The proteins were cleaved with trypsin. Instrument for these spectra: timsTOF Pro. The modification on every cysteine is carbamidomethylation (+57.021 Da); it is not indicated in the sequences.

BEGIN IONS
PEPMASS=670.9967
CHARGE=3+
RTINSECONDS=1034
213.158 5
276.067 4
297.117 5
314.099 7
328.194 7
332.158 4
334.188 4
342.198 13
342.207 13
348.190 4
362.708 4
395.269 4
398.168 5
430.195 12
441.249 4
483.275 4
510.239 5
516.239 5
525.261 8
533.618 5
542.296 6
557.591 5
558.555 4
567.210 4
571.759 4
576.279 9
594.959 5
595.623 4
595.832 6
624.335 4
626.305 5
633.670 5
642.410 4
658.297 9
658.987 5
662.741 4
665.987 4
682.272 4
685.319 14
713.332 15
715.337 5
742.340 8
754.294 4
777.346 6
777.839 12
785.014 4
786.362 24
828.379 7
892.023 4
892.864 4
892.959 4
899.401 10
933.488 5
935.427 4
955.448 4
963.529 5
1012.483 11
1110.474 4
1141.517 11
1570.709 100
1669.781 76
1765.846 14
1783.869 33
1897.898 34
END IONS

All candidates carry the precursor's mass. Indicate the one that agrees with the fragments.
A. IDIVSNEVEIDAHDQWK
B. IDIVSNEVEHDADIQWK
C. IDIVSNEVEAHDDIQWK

A fits best. Matches among the b and y ions: 11 for A, 9 for B and 8 for C.

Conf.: 99%
Assigned peaks:
213.158 int(IV)
342.198 b3
430.195 int(VSNE)
576.279 y4
594.959 y15+++
624.335 b6-H2O
685.319 y11++
713.332 y5
742.340 y12++
777.346 y13-NH3++
899.401 y7
1012.483 y8
1141.517 y9
1570.709 y13
1669.781 y14
1765.846 y15-NH3
1897.898 y16